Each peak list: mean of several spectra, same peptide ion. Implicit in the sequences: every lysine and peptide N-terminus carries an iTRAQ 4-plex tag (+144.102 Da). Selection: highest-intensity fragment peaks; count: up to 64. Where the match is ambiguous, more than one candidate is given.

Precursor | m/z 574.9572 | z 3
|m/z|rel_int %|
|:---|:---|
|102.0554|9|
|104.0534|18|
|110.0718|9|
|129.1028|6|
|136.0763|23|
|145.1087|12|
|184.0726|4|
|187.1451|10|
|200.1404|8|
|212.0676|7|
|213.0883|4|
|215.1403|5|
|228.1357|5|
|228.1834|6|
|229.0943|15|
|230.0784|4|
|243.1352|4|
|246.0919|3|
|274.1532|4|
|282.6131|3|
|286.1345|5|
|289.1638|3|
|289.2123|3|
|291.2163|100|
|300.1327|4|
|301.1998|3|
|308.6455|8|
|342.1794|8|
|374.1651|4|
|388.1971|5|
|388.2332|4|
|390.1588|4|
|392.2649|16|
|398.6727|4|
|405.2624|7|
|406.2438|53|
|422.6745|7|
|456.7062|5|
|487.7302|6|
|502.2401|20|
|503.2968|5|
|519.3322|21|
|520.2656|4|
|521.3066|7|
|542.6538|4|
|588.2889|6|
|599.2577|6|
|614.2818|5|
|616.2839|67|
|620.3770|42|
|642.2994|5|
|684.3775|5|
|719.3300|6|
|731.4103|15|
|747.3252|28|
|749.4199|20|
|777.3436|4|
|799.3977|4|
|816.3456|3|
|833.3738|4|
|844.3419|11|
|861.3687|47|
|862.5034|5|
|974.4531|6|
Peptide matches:
1) ENNNMNIETIDK (very high, 99%)
Modified residues: only the fixed ones
Share of listed intensity explained: 74%
Bond coverage: 11 of 11
Residues the ladder does not order: none
Interpreted peaks:
| m/z | ion |
|---|---|
| 102.0554 | imm(E) |
| 104.0534 | imm(M) |
| 145.1087 | cleaved tag |
| 187.1451 | TI-28 internal |
| 200.1404 | NI-28 internal |
| 215.1403 | TI internal |
| 228.1357 | NI internal |
| 229.0943 | NN internal |
| 243.1352 | IE internal |
| 246.0919 | NM internal |
| 274.1532 | b1 |
| 291.2163 | y1 |
| 388.1971 | b2 |
| 388.2332 | y2-18 |
| 406.2438 | y2 |
| 502.2401 | b3 |
| 519.3322 | y3 |
| 588.2889 | a4 |
| 599.2577 | b4-17 |
| 616.2839 | b4 |
| 620.3770 | y4 |
| 719.3300 | a5 |
| 731.4103 | y5-18 |
| 747.3252 | b5 |
| 749.4199 | y5 |
| 833.3738 | a6 |
| 844.3419 | b6-17 |
| 861.3687 | b6 |
| 862.5034 | y6 |
| 974.4531 | b7 |

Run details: The biological material was derived from Plasmodium falciparum. Peptides were fragmented with HCD.